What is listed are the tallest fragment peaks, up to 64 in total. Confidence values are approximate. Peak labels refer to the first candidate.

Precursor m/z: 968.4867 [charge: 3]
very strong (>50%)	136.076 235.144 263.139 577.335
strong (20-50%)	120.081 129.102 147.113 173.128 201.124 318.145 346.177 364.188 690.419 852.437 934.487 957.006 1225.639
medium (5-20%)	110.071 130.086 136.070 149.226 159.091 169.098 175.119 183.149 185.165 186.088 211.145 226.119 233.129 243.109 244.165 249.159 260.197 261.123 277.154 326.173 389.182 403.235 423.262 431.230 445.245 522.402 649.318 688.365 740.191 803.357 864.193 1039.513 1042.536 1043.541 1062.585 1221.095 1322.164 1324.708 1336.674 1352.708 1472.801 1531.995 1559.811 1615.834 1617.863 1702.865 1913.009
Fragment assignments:
147.113  y1
260.197  y2
423.262  y3
577.335  y5
690.419  y6
934.487  y8
1062.585  y9
1225.639  y10
1324.708  y11
1615.834  y14
1702.865  y15
1913.009  y17
957.006  y17++
1042.536  y19++
1221.095  y22++
263.139  b2
364.188  b3
129.102  y1-H2O
130.086  y1-NH3
346.177  b3-H2O
445.245  b4-H2O
803.357  b7-NH3
235.144  a2
173.128  internal VT-CO
183.149  internal PL-CO
186.088  internal QG
201.124  internal VT
211.145  internal PL
243.109  internal NQ
249.159  internal YL-CO
277.154  internal YL
318.145  internal PGY
326.173  internal DIP
431.230  internal IPGY
120.081  imm(F)
136.076  imm(Y)
What it could be:
- YVTVDNQGNPLSGSFVYKEDIPGYLK, secure
Matched intensity: 76%; Backbone bonds with an ion: 16 of 25; Measured neutral mass: 2902.438 Da; Residues whose order the peaks leave open: Y1-V2, D5-Q7, G8-N9, P10-L11, G13-F15, E19-D20, P22-G23

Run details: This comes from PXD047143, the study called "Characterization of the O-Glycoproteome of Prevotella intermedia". The sample material stems from Prevotella intermedia ATCC 25611 = DSM 20706. Sample conditions: strain: ATCC 25611. Proteins were proteolysed with trypsin. The instrument used was Orbitrap Fusion Lumos.